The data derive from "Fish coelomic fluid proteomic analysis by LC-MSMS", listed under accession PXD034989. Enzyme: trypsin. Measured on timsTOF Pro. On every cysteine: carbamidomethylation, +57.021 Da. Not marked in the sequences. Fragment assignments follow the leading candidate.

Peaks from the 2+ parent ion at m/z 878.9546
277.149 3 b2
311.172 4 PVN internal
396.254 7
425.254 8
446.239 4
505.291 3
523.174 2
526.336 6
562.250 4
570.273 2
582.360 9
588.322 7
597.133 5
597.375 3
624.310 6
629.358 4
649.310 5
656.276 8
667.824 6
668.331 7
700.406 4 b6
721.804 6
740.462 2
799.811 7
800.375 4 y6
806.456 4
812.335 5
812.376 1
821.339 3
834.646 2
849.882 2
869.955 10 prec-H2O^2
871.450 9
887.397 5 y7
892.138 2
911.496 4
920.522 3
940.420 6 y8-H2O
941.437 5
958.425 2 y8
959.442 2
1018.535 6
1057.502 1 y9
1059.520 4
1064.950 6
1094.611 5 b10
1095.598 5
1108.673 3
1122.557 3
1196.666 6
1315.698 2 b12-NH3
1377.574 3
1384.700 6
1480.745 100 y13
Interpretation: YLPVNIVASHTHYDK [90%]
Chemical formula: C81H121N21O23 | Error: +0.1 ppm | Backbone bonds with an ion: 6 of 14 | Measured neutral mass: 1755.895 Da | Residues whose order the peaks leave open: Y1-L2, P3-I6, T11-K15